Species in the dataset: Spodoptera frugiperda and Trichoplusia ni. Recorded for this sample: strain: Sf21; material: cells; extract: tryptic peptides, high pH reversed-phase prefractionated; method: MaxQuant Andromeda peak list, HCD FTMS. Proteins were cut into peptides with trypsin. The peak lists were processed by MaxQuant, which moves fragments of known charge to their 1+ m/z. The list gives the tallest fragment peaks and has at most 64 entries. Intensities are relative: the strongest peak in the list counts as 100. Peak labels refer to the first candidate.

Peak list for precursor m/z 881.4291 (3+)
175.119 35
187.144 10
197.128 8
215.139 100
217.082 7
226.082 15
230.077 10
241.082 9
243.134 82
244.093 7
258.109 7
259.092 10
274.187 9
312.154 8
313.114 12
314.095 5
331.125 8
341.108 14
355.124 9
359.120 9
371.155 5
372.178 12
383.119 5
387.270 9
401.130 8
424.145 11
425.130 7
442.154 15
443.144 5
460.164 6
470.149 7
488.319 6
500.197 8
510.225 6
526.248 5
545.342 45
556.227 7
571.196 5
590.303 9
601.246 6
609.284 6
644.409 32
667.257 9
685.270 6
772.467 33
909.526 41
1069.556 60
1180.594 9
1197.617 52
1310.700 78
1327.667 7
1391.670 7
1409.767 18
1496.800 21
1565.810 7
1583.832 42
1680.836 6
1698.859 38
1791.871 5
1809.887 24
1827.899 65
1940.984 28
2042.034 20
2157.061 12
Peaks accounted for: {"y1 +R": 175.119, "y2 +V": 274.187, "y3 +L": 387.270, "y4 +T": 488.319, "y5 +G": 545.342, "y6 +V": 644.409, "y7 +Q": 772.467, "y8 +H": 909.526, "y9 +C[Carbamidomethyl]": 1069.556, "y10 +Q": 1197.617, "y11 +L": 1310.700, "y12 +V": 1409.767, "y13 +S": 1496.800, "y14 +S": 1583.832, "y15 +D": 1698.859, "y16 +E": 1827.899, "y17 +I": 1940.984, "y18 +T": 2042.034, "y19 +D": 2157.061, "b2 +LE": 243.134, "b3 +E": 372.178, "b5 +ND": 601.246, "y10-NH3": 1180.594, "y10-H2O(2+)": 590.303, "y14-H2O": 1565.810, "y15-H2O": 1680.836, "y16-H2O": 1809.887, "b6-NH3": 685.270, "a2": 215.139, "int(DT)": 217.082, "int(EN-H2O)": 226.082, "int(ND)": 230.077, "int(EE-H2O)": 241.082, "int(EN)": 244.093, "int(EE)": 259.092, "int(NDT-H2O)": 313.114, "int(NDT)": 331.125, "int(END-H2O)": 341.108, "int(END)": 359.120, "int(ENDT)": 460.164}
Putative peptide: LEENDTIEDSSVLQC[Carbamidomethyl]HQVGTLVR 95%
Modifications: carbamidomethylation on C15
Molecular formula: C109H180N32O42S
Theoretical neutral mass: 2641.2654 Da
Cleavages seen: 21 of 22
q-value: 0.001
Precursor neutral mass: 2641.265 Da
Order taken from the database: L1-E2